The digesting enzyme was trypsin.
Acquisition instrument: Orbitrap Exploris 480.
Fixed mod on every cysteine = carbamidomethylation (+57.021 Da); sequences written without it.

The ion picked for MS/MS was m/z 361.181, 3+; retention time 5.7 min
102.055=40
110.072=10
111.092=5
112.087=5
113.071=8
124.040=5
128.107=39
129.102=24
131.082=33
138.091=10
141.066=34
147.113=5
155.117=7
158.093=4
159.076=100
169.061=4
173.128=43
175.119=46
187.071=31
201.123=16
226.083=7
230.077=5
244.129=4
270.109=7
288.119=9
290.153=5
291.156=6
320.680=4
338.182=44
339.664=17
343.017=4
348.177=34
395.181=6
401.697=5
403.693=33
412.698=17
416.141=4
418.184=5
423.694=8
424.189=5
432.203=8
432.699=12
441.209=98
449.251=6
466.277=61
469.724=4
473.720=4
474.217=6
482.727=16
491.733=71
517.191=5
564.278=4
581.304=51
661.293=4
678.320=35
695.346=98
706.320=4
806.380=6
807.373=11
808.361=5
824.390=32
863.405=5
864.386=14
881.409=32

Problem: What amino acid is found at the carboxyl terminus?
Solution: Arginine, symbol R.

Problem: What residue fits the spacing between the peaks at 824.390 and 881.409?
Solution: A residue mass of 57.021, that of glycine (G), matches the observed gap of 57.019.

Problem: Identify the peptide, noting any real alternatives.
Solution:
1) VTGENDKYR (confidence 0.99)

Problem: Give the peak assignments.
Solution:
- 102.06: imm E
- 112.09: imm R-NH3
- 131.08: internal-TG-CO
- 141.07: internal-TG-H2O
- 158.09: y1-NH3
- 159.08: internal-TG
- 169.06: internal-GE-H2O
- 173.13: a2
- 175.12: y1
- 187.07: internal-GE
- 201.12: b2
- 230.08: internal-ND
- 244.13: internal-DK
- 270.11: internal-TGE-H2O
- 288.12: internal-TGE
- 291.16: y4++
- 338.18: y2
- 339.66: y5-NH3++
- 348.18: y5++
- 403.69: y6-H2O++
- 412.70: y6++
- 416.14: internal-GEND
- 432.20: y7-H2O++
- 432.70: y7-NH3++
- 441.21: y7++
- 449.25: y3-NH3
- 466.28: y3
- 482.73: y8-H2O++
- 491.73: y8++
- 564.28: y4-NH3
- 581.30: y4
- 678.32: y5-NH3
- 695.35: y5
- 806.38: y6-H2O
- 824.39: y6
- 863.41: y7-H2O
- 864.39: y7-NH3
- 881.41: y7